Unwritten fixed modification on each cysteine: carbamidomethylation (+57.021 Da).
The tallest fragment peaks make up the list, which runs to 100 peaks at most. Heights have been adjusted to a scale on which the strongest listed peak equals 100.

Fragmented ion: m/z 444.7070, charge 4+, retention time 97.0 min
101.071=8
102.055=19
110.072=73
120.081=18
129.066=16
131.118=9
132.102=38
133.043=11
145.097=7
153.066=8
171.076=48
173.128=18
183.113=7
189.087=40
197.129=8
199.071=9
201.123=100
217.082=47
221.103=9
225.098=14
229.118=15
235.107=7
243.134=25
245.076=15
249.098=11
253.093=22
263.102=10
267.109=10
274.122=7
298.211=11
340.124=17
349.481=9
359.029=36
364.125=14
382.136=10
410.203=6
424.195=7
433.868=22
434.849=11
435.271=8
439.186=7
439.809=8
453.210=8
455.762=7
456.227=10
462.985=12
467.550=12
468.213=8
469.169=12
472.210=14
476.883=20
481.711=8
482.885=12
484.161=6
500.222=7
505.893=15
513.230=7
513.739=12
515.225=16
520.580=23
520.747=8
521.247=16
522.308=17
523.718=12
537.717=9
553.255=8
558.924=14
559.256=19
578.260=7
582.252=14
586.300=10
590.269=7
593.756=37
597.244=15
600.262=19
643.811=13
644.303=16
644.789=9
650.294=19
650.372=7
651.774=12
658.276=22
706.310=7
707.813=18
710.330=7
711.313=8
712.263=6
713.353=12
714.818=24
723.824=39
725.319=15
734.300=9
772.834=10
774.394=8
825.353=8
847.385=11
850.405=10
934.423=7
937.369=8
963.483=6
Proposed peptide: TDLCDHALHISHDEL, probability 0.99
Mods: only the fixed ones; Molecular formula: C74H114N22O27S; Theoretical neutral mass: 1774.7944 Da; Share of listed intensity explained: 38%; Organism: Homo sapiens; Neutral mass: 1774.799 Da; Order not fixed by the main ion series: H6-A7
Ion assignments:
102.055 → imm E
110.072 → imm H
132.102 → y1
133.043 → imm C(cam)
189.087 → a2
199.071 → b2-H2O
217.082 → b2
243.134 → y2-H2O
340.124 → SHD internal
364.125 → HDE-H2O internal
382.136 → HDE internal
435.271 → ALHI internal
453.210 → ISHD internal
467.550 → b12 3+
469.169 → SHDE internal
482.885 → y12 3+
484.161 → CDHA internal
505.893 → b13 3+
513.230 → y4
520.580 → y13 3+
558.924 → y14 3+
559.256 → y14 3+ 13C
582.252 → y5-H2O
586.300 → y10 2+
600.262 → y5
643.811 → y11 2+
713.353 → y6
714.818 → y12-H2O 2+
723.824 → y12 2+
850.405 → y7
963.483 → y8

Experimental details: The specimen is from Homo sapiens. These are HCD spectra.